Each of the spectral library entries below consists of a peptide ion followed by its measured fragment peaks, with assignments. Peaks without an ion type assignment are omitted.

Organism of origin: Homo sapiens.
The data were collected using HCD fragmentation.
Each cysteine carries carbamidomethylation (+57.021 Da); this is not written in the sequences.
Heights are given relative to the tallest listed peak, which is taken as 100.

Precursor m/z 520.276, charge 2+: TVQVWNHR
110.072 : 4 = imm(H)
158.092 : 2 = y1-NH3
159.092 : 7 = imm(W)
173.129 : 100 = a2
175.119 : 31 = y1
183.113 : 10 = b2-H2O
200.140 : 10 = internal VQ-CO
201.124 : 23 = b2
228.135 : 10 = internal VQ
295.152 : 3 = y2-NH3
311.172 : 2 = b3-H2O
312.178 : 15 = y2
329.182 : 19 = b3
409.194 : 7 = y3-NH3
411.707 : 11 = y6-NH3 2+
426.221 : 21 = y3
428.253 : 3 = b4
595.273 : 7 = y4-NH3
612.301 : 66 = y4
694.346 : 4 = y5-NH3
711.369 : 52 = y5
822.405 : 19 = y6-NH3
839.428 : 54 = y6
Confidence in the match: 0.99

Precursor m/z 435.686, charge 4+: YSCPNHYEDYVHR
133.043 : 6 = imm(C(cam))
136.075 : 100 = imm(Y)
156.593 : 4 = y2 2+
175.119 : 16 = y1
212.103 : 2 = internal PN
220.074 : 5 = internal SC-CO
223.107 : 13 = a2
248.069 : 8 = internal SC
251.102 : 5 = b2
273.135 : 1 = internal HY-CO
287.658 : 2 = y4 2+
301.130 : 3 = internal HY
312.177 : 23 = y2
349.159 : 6 = internal PNH
393.122 : 3 = b3-H2O
411.244 : 11 = y3
443.870 : 5 = y10 3+
497.218 : 1 = y11 3+
509.192 : 3 = internal CPNH
512.224 : 1 = internal PNHY
545.195 : 1 = internal HYED
559.752 : 13 = y8 2+
574.309 : 12 = y4
608.259 : 1 = y9-NH3 2+
616.775 : 6 = y9 2+
656.788 : 11 = y10-NH3 2+
665.301 : 23 = y10 2+
689.334 : 12 = y5
756.292 : 4 = internal PNHYED
818.372 : 14 = y6
981.438 : 16 = y7
1118.497 : 5 = y8
1166.411 : 2 = b9
Confidence in the match: 0.99

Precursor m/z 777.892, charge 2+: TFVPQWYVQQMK
101.071 : 12 = imm(Q)
120.081 : 23 = imm(F)
129.102 : 18 = y1-H2O
130.086 : 7 = y1-NH3
136.075 : 15 = imm(Y)
147.113 : 19 = y1
159.091 : 8 = imm(W)
221.128 : 100 = a2
249.123 : 88 = b2
278.152 : 6 = y2
389.183 : 8 = y3-NH3
412.198 : 10 = internal PQW
517.244 : 11 = y4-NH3
534.270 : 12 = y4
547.265 : 8 = y8-NH3 2+
575.260 : 7 = internal PQWY
604.298 : 11 = y9 2+
604.802 : 13 = y9 2+ iso1
633.341 : 14 = y5
674.325 : 8 = internal PQWYV
796.403 : 13 = y6
982.477 : 31 = y7
1093.520 : 6 = y8-NH3
1207.590 : 26 = y9
1208.596 : 30 = y9 iso1
Confidence in the match: 0.99

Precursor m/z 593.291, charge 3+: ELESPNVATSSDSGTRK
129.102 : 28 = y1-H2O
215.139 : 100 = a2
225.123 : 35 = b2-H2O
243.135 : 8 = b2
311.172 : 38 = internal PNV
469.734 : 13 = y9 2+
505.253 : 8 = y10 2+
548.318 : 29 = y5
611.801 : 10 = y12 2+
651.824 : 8 = y13-NH3 2+
660.332 : 93 = y13 2+
663.346 : 13 = y6
703.849 : 34 = y14 2+
750.375 : 24 = y7
759.864 : 11 = y15-NH3 2+
837.412 : 57 = y8
938.457 : 54 = y9
1009.492 : 76 = y10
1011.478 : 10 = b10-NH3
1108.576 : 9 = y11
Confidence in the match: 0.99

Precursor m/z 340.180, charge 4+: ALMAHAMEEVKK
102.055 : 30 = imm(E)
104.053 : 43 = imm(M)
110.071 : 53 = imm(H)
129.102 : 100 = y1-H2O
130.086 : 28 = y1-NH3
147.112 : 45 = y1
157.133 : 83 = a2
185.128 : 14 = b2
187.641 : 11 = y3 2+
243.157 : 6 = y4-H2O 2+
257.196 : 6 = y2-H2O
275.207 : 23 = y2
280.140 : 13 = internal AHA
324.502 : 11 = y8 3+
348.179 : 5 = y9 3+
374.275 : 12 = y3
391.861 : 5 = y10 3+
411.178 : 15 = internal MAHA
417.724 : 5 = y7 2+
486.252 : 29 = y8 2+
503.322 : 10 = y4
521.772 : 23 = y9 2+
587.289 : 13 = y10 2+
632.361 : 11 = y5
763.401 : 12 = y6
834.439 : 18 = y7
Confidence in the match: 0.99

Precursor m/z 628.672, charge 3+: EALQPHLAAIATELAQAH
156.076 : 94 = y1
157.133 : 16 = internal AL-CO
173.092 : 29 = a2
185.128 : 14 = internal AL
201.086 : 38 = b2
203.102 : 17 = internal TE-CO
226.119 : 11 = internal QP
227.113 : 55 = y2
231.098 : 33 = internal TE
235.118 : 43 = internal PH
242.149 : 31 = internal LQ
296.159 : 28 = b3-H2O
313.186 : 18 = internal ALQ
338.145 : 14 = y3-NH3
355.172 : 17 = y3
419.240 : 12 = internal PHLA
424.216 : 11 = b4-H2O
426.207 : 78 = y4
457.250 : 11 = b9-H2O 2+
490.274 : 51 = internal PHLAA
524.281 : 14 = y15 3+
539.292 : 81 = b5
603.359 : 13 = internal PHLAAI
668.335 : 45 = y6
769.382 : 61 = y7
771.404 : 42 = b7-H2O
822.407 : 18 = y8-H2O
840.424 : 43 = y8
842.449 : 47 = y16 2+
860.470 : 11 = b8
913.487 : 100 = b9-H2O
931.490 : 54 = b9
1026.567 : 18 = b10-H2O
1027.573 : 31 = b10-NH3
1044.570 : 15 = b10
1097.593 : 12 = b11-H2O
Confidence in the match: 0.99